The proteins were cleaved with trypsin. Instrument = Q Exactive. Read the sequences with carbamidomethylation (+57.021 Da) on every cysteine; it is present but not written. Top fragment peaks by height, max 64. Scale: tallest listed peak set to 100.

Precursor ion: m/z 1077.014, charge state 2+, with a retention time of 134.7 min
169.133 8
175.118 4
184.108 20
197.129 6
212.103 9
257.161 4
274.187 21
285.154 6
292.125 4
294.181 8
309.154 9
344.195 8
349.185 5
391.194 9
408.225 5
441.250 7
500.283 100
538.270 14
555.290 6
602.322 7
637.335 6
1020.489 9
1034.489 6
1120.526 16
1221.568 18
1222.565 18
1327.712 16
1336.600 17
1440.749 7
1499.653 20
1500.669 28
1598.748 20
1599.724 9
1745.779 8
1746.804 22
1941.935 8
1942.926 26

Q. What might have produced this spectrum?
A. NPPVFVYDTSGPYTDPEVR
Chance of being right: 0.99

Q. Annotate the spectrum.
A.
169.133,int(PV-28)
175.118,y1
184.108,a2
197.129,int(PV)
212.103,b2
257.161,y2-17
274.187,y2
292.125,b3-17
294.181,int(PPV)
309.154,b3
344.195,int(PVF)
391.194,b4-17
408.225,b4
441.250,int(PPVF)
500.283,y4
538.270,b5-17
555.290,b5
637.335,b6-17
1120.526,b10
1221.568,y11
1222.565,y11 13C
1336.600,y12
1499.653,y13
1500.669,y13 13C
1598.748,y14
1745.779,y15
1941.935,y17

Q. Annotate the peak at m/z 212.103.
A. At m/z 212.103 the ion is b2, which denotes the first 2 residues (NP), charge 1+.

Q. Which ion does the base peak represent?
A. Assignment for m/z 500.283: y4, i.e. the last 4 residues (PEVR), charge 1+.

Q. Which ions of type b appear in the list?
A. b2, b3, b4, b5 and b10.